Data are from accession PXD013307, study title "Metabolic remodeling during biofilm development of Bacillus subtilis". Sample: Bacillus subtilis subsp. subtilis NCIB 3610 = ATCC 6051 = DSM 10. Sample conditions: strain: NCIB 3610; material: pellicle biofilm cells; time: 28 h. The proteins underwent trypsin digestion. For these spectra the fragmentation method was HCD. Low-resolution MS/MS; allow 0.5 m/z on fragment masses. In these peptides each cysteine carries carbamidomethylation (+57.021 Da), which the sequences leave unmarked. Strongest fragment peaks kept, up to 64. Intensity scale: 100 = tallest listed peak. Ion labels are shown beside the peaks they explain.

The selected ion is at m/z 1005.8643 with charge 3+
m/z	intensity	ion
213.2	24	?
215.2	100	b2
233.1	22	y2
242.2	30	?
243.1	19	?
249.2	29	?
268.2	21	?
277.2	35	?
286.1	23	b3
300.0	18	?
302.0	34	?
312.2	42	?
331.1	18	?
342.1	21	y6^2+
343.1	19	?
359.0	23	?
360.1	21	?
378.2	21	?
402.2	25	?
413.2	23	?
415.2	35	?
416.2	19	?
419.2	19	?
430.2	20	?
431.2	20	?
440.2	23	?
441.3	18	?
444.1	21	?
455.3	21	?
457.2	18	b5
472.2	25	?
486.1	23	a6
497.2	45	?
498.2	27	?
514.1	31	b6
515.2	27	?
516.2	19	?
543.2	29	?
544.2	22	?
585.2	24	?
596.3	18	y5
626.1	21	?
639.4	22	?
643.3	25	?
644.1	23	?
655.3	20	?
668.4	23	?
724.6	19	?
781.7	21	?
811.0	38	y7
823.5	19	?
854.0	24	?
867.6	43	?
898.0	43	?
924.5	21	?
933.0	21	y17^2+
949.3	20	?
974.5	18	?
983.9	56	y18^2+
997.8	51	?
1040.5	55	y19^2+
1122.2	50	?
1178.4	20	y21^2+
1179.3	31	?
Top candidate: TLAGNGFLYLTAPDELAEKAEQSHLLTL
Assignment confidence: highly likely, 90%
Chemical formula: C136H215N33O44 | Mass error: +3.6 ppm | Bonds covered: 12 of 27 | Protein: Major intracellular serine protease (isp, P11018) | Protein positions: 292-319 | Neutral mass: 3014.571 Da | Order not shown by the fragments: T1-L2, G4-N5, L8-Y9, A12-E21, H24-L26, T27-L28